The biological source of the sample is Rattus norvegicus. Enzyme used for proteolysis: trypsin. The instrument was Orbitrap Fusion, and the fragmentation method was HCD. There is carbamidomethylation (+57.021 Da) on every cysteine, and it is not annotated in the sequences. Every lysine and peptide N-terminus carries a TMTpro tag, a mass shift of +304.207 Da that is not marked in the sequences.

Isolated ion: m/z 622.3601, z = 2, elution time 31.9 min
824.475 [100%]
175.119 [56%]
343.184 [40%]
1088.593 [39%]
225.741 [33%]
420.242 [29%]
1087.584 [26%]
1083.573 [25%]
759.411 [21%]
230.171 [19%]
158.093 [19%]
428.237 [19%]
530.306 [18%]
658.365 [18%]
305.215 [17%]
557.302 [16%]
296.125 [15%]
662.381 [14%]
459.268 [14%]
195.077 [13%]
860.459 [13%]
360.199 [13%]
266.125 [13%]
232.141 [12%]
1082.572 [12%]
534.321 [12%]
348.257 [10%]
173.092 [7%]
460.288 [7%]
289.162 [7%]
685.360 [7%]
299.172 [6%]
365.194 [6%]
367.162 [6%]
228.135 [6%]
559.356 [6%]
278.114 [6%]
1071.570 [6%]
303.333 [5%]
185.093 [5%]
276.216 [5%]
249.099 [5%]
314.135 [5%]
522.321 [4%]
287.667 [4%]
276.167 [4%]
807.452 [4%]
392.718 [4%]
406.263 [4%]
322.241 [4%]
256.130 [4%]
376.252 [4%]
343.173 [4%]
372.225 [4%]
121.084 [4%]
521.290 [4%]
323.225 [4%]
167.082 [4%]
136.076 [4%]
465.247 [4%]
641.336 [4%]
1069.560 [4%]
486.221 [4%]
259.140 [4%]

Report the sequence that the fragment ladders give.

The neutral mass of the precursor (m/z 622.3601, 2+) is 1242.706 Da.

y series, reading in from the C-terminus, initial value water plus a proton (19.018):
y1 175.119: +156.101 = R
y2 276.167: +101.048 = T
y4 460.288: +184.121 = perhaps A + L/I (order unknown)
y5 559.356: +99.068 = V
y7 824.475: +265.119 = perhaps H + Q (order unknown)
Subtracting the last y ion from MH+: 419.24 = D with the terminal +304.21

The b series goes from the N-terminus, and its starting value is a proton (1.007):
b1 420.242: +419.235 = D with the terminal +304.21
b2 557.302: +137.060 = H
b3 685.360: +128.058 = Q

What the steps support is DHQV{184.121}TR; they leave the rest open.

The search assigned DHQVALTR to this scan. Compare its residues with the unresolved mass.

184.121: AL, 184.121 by calculation
The peptide's calculated mass is 1242.701 Da.

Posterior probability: 0.99
Matched peaks:
* 158.093 = y1-NH3
* 175.119 = y1
* 259.140 = y2-NH3
* 276.167 = y2
* 299.172 = int. QVA
* 305.215 = tag ion
* 365.194 = int. HQV
* 372.225 = y3-NH3
* 392.718 = b4++
* 420.242 = b1
* 428.237 = b5++
* 460.288 = y4
* 557.302 = b2
* 559.356 = y5
* 685.360 = b3
* 807.452 = y7-NH3
* 824.475 = y7